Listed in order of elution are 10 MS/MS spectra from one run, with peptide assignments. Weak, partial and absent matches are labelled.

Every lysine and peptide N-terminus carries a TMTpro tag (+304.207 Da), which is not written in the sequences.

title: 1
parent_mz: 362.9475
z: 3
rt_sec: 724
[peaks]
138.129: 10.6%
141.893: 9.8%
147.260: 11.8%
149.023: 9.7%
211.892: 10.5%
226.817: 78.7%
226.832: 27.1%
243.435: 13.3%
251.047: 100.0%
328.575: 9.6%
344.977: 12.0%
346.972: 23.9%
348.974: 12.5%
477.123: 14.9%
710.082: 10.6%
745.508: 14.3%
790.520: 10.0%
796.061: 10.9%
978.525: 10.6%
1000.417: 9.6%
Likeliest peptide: unknown
Measured neutral mass: 1085.821 Da

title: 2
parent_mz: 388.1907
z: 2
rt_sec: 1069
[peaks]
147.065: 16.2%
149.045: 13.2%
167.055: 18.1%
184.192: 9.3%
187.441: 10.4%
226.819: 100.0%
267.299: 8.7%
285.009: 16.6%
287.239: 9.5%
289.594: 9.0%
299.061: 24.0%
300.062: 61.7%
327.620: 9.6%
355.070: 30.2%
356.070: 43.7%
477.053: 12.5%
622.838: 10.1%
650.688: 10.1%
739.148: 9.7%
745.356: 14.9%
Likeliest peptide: no confident match
Measured neutral mass: 774.367 Da

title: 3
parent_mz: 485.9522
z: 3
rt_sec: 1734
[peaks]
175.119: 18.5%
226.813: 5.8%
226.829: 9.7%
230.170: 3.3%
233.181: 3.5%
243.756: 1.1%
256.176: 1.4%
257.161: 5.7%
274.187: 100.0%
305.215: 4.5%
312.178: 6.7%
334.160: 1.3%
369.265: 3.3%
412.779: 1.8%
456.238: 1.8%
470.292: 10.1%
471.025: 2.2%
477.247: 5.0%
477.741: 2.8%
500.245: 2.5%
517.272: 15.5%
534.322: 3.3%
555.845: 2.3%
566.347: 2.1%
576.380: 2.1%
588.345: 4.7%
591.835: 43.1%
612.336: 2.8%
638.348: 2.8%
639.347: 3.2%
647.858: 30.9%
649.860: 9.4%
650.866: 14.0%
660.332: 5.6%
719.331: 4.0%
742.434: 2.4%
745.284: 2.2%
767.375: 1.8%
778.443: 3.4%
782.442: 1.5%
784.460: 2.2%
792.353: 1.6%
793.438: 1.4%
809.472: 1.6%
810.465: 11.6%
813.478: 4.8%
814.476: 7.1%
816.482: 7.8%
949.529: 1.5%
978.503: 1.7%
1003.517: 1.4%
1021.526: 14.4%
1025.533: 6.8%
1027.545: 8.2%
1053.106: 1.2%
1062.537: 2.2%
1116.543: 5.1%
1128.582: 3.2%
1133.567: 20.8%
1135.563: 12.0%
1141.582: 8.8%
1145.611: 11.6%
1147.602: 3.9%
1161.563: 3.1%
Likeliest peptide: not identified
Measured neutral mass: 1454.835 Da

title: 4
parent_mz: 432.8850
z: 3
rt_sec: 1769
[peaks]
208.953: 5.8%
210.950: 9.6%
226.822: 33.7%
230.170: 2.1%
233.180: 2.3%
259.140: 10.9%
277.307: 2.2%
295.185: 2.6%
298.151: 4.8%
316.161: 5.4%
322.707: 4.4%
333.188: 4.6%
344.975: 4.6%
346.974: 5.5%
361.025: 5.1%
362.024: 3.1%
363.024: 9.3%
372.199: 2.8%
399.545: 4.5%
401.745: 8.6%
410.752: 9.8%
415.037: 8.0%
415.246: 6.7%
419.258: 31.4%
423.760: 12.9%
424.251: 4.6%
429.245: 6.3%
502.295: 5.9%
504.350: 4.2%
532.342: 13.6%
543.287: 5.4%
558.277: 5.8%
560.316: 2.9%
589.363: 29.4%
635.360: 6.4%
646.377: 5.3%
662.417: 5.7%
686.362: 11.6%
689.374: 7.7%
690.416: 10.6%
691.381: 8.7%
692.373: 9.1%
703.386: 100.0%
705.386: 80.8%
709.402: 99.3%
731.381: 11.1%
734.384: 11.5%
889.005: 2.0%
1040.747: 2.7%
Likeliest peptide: unassigned
Measured neutral mass: 1295.633 Da

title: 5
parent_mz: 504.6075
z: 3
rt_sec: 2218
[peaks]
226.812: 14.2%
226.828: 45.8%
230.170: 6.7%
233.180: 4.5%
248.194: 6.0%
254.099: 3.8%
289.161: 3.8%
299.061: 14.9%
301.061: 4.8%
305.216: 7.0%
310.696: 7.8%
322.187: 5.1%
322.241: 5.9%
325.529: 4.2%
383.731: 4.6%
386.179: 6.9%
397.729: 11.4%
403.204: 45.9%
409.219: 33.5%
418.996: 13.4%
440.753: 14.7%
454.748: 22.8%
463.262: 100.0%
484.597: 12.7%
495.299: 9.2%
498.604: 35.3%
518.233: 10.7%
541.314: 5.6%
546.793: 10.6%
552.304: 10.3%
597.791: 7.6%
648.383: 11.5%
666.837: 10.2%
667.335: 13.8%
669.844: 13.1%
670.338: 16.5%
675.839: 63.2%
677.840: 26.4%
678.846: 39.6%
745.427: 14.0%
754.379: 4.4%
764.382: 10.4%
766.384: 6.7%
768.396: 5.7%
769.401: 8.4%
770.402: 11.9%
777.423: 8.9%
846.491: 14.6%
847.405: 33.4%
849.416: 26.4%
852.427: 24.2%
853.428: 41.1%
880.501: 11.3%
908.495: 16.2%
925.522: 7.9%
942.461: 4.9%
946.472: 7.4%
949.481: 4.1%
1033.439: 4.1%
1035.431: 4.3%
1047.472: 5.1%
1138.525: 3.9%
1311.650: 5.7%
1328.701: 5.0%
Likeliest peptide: unassigned
Measured neutral mass: 1510.801 Da

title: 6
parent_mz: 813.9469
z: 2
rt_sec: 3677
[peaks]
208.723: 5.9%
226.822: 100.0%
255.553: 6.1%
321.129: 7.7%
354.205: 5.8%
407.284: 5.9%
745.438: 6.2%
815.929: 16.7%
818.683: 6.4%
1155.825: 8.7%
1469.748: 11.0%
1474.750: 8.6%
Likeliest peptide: unassigned
Measured neutral mass: 1625.879 Da

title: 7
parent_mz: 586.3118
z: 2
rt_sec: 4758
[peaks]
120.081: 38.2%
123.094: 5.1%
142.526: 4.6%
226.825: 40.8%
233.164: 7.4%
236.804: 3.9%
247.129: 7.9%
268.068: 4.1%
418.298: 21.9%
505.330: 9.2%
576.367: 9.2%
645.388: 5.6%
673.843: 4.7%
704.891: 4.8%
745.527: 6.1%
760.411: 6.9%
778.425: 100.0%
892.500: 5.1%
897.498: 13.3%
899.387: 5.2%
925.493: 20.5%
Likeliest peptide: ISASDFLD
Certainty: 0.80
Measured neutral mass: 1170.609 Da
Identified fragments:
mz,ion
247.129,y2
418.298,b1
505.330,b2
576.367,b3
778.425,b5
925.493,b6
645.388,b4-H2O
760.411,b5-H2O
897.498,a6
120.081,Imm-F

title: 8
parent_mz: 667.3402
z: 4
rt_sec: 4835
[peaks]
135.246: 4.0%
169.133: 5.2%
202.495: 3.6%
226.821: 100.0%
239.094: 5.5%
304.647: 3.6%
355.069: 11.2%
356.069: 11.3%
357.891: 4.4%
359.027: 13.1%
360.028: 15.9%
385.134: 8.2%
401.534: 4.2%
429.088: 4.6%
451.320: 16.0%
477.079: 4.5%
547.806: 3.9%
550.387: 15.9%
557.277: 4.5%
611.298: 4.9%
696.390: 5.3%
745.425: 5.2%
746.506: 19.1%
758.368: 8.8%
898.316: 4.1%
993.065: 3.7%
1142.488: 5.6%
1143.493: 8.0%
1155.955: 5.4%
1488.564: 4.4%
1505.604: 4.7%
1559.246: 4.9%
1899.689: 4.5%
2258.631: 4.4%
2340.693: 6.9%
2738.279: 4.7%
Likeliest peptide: unassigned
Measured neutral mass: 2665.332 Da

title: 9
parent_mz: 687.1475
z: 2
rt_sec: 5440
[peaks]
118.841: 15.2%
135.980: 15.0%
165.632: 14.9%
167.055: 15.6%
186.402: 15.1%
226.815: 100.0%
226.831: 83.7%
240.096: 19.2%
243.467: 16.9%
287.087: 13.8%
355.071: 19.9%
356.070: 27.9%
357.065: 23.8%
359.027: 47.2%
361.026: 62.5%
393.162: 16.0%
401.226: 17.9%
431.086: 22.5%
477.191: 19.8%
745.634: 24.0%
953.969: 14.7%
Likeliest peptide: no confident match
Measured neutral mass: 1372.280 Da

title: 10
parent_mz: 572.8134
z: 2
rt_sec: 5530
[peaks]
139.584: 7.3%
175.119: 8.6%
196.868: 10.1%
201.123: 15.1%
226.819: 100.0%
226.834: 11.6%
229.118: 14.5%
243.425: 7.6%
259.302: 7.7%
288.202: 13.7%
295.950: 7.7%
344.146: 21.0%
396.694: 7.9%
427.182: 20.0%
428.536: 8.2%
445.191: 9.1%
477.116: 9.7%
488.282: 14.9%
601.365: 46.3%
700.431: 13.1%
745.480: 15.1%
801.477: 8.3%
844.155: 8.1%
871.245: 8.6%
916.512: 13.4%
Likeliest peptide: none found
Measured neutral mass: 1143.612 Da

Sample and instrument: The sample derives from Bdellovibrio bacteriovorus HD100. Digestion was done with trypsin. Spectra from Orbitrap Fusion Lumos.